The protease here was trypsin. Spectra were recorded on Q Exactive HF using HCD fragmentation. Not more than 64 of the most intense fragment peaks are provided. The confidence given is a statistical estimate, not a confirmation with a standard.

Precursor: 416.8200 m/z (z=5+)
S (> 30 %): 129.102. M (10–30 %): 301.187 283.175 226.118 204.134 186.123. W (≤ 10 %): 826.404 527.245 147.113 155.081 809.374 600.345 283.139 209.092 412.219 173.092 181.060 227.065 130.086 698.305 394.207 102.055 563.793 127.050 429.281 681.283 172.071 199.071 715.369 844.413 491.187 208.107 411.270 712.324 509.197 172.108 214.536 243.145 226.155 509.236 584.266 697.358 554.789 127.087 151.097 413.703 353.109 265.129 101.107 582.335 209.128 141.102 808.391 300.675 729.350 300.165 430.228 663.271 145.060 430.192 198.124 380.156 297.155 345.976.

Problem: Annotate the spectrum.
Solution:
a1: 101.107
imm(E): 102.055
y1-H2O: 129.102
y1-NH3: 130.086
y1: 147.113
y3++: 151.097
y2-H2O: 186.123
y2: 204.134
b2-NH3: 209.128
b2: 226.155
b3: 283.175
internal GNK: 300.165
y6++: 300.675
y3: 301.187
b4: 411.270
internal PGKE: 412.219
b8++: 413.703
y4: 429.281
internal GKED: 430.192
internal PGKED: 527.245
b11++: 554.789
y11++: 563.793
internal PGKEDG: 584.266
y6: 600.345
y7-H2O: 697.358
y7: 715.369
b8-H2O: 808.391
b8-NH3: 809.374
b8: 826.404
y8: 844.413

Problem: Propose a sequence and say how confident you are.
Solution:
- KPGKEDGNKPGKEDGNKPGK (very high, 99%)

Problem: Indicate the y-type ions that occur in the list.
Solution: y1, y2, y3, y4, y6, y7, y8 and y11.

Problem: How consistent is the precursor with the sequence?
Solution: From the calculated m/z, 416.8215, an error of -3.5 ppm follows.

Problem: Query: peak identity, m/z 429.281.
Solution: m/z: 429.281 | Ion: y4 | Description: the last 4 residues (KPGK), charge 1+